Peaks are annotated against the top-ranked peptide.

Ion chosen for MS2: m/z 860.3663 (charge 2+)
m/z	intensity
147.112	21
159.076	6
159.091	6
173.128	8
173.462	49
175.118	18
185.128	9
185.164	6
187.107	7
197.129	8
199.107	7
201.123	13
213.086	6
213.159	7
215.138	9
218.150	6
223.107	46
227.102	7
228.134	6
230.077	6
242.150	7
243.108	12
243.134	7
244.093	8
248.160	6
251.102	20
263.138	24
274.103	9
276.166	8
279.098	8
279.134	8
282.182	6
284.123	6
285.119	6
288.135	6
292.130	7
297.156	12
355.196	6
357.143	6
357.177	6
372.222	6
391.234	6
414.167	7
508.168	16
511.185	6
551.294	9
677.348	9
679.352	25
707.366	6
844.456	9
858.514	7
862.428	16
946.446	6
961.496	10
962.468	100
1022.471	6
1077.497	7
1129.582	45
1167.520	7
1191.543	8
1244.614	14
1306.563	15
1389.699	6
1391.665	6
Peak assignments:
* 175.118 = y1
* 223.107 = a2
* 244.093 = int GEG
* 251.102 = b2
* 276.166 = y2
* 284.123 = int PGE
* 414.167 = b3
* 508.168 = int YDND
* 511.185 = b4-H2O
* 551.294 = y4
* 679.352 = y6
* 962.468 = y9
* 1077.497 = y10
* 1191.543 = y11
* 1306.563 = y12
Ranked matches:
* SYYDNDPGEGAFQTR (99%)
Mods: none
Calculated monoisotopic mass: 1718.7172 Da
Backbone bonds with an ion: 9 of 14
Neutral mass: 1718.718 Da
Order not shown by the fragments: S1-Y2, P7-E9, G10-A11, F12-Q13

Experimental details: Cleaved with trypsin. Fragment spectra were generated by HCD and measured on Orbitrap Fusion.